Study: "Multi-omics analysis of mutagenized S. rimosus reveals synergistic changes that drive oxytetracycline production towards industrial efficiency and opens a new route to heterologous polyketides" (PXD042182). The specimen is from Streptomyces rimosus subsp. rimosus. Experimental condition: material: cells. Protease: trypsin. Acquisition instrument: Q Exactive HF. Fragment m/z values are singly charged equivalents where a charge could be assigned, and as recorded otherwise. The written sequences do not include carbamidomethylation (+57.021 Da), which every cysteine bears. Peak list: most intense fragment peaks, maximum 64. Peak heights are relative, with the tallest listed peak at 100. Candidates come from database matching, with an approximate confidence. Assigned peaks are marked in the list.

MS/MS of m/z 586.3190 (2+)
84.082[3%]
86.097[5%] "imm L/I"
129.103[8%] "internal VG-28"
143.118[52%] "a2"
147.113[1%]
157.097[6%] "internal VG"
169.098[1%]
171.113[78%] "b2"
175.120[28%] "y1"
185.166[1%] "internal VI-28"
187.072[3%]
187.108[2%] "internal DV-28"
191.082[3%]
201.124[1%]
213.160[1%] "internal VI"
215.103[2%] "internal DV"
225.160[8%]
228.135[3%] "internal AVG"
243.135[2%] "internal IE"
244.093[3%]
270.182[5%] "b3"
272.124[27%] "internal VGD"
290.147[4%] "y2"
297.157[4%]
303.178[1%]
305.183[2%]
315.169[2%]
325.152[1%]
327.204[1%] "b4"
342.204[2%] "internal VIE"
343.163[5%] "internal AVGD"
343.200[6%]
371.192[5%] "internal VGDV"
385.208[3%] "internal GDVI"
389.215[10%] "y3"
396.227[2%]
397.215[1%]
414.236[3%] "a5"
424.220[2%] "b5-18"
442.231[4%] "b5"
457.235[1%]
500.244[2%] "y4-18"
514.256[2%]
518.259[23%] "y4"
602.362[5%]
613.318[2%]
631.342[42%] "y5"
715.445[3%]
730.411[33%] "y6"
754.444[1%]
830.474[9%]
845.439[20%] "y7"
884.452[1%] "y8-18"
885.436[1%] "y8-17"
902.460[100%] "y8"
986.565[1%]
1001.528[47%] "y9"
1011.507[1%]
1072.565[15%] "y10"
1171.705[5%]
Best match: VAVGDVIEVDR
Confidence: 99%
Next best: nothing close
Modified residues: none
Monoisotopic mass: 1170.6245 Da
Mass error: -0.9 ppm
Cleavages seen: 10 of 10
Species: Streptomyces rimosus
Neutral mass: 1170.623 Da
Order not fixed by the main ion series: none